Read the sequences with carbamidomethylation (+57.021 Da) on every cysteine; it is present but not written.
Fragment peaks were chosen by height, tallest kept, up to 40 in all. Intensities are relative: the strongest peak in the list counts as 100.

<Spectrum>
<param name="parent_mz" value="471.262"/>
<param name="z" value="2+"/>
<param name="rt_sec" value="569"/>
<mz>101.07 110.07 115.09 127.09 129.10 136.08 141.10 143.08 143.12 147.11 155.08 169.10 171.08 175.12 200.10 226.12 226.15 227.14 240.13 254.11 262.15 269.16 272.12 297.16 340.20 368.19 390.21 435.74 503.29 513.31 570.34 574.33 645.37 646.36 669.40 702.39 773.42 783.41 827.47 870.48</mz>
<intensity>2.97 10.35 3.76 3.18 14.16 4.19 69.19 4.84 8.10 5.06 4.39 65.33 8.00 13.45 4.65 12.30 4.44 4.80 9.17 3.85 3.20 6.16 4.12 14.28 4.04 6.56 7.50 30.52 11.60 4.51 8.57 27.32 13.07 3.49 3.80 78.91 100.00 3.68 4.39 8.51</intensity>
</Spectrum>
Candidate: APAGAAIQSR
Assignment confidence: 0.99
Modified residues: none; Cleavages seen: 9 of 9; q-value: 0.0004; Order not shown by the fragments: none
Fragment assignments:
y8 773.42
y7 702.39
a2 141.10
b2 169.10
y9^2 435.74
y5 574.33
b4 297.16
y1 175.12
y6 645.37
internal-PAG 226.12
y4 503.29
b3 240.13
y9 870.48
y3 390.21
b5 368.19
a4 269.16
internal-AA 143.08
internal-AGA 200.10
a5 340.20
internal-AA-28 115.09
y2 262.15
imm. Q 101.07

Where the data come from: Cleavage enzyme: trypsin. Which instrument? Orbitrap Exploris 480.